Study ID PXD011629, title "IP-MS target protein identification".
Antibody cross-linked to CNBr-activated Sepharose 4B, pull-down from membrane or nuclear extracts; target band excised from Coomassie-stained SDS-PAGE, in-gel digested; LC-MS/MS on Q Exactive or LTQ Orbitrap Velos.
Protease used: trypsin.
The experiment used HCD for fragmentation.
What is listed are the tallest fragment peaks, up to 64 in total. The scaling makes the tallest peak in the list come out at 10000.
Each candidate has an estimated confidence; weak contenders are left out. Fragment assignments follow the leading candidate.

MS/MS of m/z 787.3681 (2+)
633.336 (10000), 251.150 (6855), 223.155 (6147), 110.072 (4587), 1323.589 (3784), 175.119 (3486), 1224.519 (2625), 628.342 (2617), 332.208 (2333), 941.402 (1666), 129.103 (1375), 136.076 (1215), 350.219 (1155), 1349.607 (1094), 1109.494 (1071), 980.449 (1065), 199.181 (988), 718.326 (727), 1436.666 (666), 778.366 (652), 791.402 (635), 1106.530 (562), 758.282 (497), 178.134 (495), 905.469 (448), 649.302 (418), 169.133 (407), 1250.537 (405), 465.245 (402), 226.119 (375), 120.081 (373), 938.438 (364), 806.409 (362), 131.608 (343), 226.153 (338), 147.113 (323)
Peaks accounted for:
m/z 633.336: y5
m/z 251.150: b2
m/z 223.155: a2
m/z 110.072: imm H
m/z 1323.589: y11
m/z 175.119: y1
m/z 1224.519: y10
m/z 332.208: b3-H2O
m/z 941.402: b8
m/z 350.219: b3
m/z 1109.494: y9
m/z 980.449: y8
m/z 1436.666: y12
m/z 778.366: precursor-H2O 2+
m/z 465.245: b4
m/z 120.081: imm F
Sequence: HLVDETMDPFVDR (secure, 99%)
Chemical formula: C68H104N18O23S
Precursor mass error: -1.6 ppm
Share of listed intensity explained: 77%
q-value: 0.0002
Protein: Nucleoporin NUP188 (NUP188, Q5SRE5)
Protein positions: 252-264
Species: Homo sapiens
Residues whose order the peaks leave open: T6-D8, P9-D12